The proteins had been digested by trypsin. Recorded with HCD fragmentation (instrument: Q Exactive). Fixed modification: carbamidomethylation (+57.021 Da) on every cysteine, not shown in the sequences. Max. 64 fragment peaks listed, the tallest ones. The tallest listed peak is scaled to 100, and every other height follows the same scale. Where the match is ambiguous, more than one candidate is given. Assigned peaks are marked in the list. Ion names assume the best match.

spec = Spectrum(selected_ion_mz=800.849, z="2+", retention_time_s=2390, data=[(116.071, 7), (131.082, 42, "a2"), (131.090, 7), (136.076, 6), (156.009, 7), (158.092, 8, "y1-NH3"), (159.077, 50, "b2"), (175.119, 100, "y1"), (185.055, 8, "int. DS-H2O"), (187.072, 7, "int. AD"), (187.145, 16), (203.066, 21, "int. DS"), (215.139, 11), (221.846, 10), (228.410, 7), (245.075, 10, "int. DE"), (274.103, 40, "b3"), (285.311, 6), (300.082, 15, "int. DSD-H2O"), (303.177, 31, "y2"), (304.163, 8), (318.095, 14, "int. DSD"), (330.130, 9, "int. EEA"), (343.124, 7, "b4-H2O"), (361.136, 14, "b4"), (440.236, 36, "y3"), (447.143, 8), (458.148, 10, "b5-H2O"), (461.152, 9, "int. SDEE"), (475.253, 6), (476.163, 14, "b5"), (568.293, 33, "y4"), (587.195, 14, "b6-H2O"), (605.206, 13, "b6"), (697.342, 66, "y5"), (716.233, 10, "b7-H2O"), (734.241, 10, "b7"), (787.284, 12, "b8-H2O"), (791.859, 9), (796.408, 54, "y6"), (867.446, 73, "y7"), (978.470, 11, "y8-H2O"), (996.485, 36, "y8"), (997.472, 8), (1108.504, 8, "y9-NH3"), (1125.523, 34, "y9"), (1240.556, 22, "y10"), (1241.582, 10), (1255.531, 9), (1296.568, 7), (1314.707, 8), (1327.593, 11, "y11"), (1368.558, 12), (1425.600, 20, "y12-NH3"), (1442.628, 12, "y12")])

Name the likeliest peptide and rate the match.
1) SADSDEEAVEQHQR [0.99]

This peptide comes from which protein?
Uncharacterized protein (LtaPh_1415400, A0A640KCN8, Leishmania tarentolae), residues 164 to 177.